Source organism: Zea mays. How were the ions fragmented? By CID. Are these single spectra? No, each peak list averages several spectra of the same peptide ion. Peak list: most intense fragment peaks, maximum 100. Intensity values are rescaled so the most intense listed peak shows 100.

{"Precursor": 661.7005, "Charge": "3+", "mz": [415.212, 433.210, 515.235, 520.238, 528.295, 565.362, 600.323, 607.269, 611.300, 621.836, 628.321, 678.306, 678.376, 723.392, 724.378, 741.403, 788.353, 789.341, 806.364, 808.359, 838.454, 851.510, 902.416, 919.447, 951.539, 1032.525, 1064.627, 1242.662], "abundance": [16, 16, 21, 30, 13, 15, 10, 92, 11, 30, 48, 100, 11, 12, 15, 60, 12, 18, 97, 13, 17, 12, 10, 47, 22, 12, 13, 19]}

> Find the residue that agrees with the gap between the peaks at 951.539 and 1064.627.
The gap is 113.088, which matches leucine or isoleucine (L/I), residue mass 113.084.

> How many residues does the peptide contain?
A total of 20 residues.

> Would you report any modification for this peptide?
No modifications to list.

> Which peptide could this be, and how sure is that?
NVTEALLPLLLQASSSGGGR (99%)

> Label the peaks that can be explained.
415.21	TEAL internal
433.21	y5+
515.24	b5+
520.24	y6+
565.36	PLLLQ internal
600.32	a6+
607.27	y7+
611.30	b6-NH3+
621.84	y13++
628.32	b6+
678.31	y8+
678.38	y14++
723.39	b7-H2O+
724.38	b7-NH3+
741.40	b7+
788.35	y9-H2O+
789.34	y9-NH3+
806.36	y9+
838.45	b8+
902.42	y10-NH3+
919.45	y10+
951.54	b9+
1032.53	y11+
1064.63	b10+
1242.66	y13+

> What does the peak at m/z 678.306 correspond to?
m/z 678.306 is identified as y8+, representing the last 8 residues (ASSSGGGR), charge 1+.